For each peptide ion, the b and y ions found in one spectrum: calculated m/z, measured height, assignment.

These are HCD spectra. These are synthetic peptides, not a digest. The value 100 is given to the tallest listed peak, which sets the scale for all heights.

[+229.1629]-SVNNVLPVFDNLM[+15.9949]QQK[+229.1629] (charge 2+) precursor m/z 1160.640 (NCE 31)
317.202:12.3% [b1] 376.276:18.5% [y1] 416.271:15.4% [b2] 504.334:12.3% [y2] 530.314:13.8% [b3]
632.393:13.8% [y3] 644.357:33.8% [b4] 732.890:1.5% [y10^2] 743.425:80.0% [b5] 779.428:4.6% [y4]
789.432:1.5% [y11^2] 856.509:100.0% [b6] 892.512:1.5% [y5] 953.562:1.5% [b7] 1006.555:10.8% [y6]
1052.630:9.2% [b8] 1121.582:3.1% [y7] 1199.699:3.1% [b9] 1268.651:3.1% [y8] 1314.725:6.2% [b10]
1464.772:13.8% [y10] 1577.856:3.1% [y11]

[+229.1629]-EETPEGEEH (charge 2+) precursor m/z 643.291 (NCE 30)
156.077:100.0% [y1] 285.119:26.0% [y2] 359.213:6.0% [b1] 414.162:4.0% [y3] 471.183:15.0% [y4]
488.255:12.0% [b2] 589.303:31.0% [b3] 600.226:2.0% [y5] 697.279:11.0% [y6] 798.326:4.0% [y7]
815.398:24.0% [b5] 872.420:11.0% [b6] 1001.462:37.0% [b7] 1130.505:56.0% [b8]

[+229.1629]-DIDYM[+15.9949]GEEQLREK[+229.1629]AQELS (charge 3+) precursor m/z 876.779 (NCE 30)
345.197:42.8% [b1] 458.281:14.3% [b2] 573.308:100.0% [b3] 715.912:28.6% [y10^2] 780.433:28.6% [y11^2]
873.465:14.3% [y13^2] 1028.515:28.6% [y15^2] 1205.602:28.6% [b16^2]

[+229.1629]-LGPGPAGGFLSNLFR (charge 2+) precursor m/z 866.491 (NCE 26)
175.119:26.0% [y1] 322.187:4.0% [y2] 343.254:100.0% [b1] 400.276:63.0% [b2] 435.271:3.0% [y3]
497.328:4.0% [b3] 549.314:6.0% [y4] 554.350:17.0% [b4] 636.346:6.0% [y5] 651.403:3.0% [b5]
666.857:15.0% [y13^2] 695.367:27.0% [y14^2] 722.440:9.0% [b6] 749.430:4.0% [y6] 779.461:7.0% [b7]
836.483:4.0% [b8] 953.520:4.0% [y8] 983.551:10.0% [b9] 1010.542:10.0% [y9] 1096.635:9.0% [b10]
1178.632:13.0% [y11] 1183.667:4.0% [b11] 1235.653:8.0% [y12] 1297.710:7.0% [b12] 1332.706:36.0% [y13]
1389.727:59.0% [y14] 1410.794:10.0% [b13] 1557.863:16.0% [b14]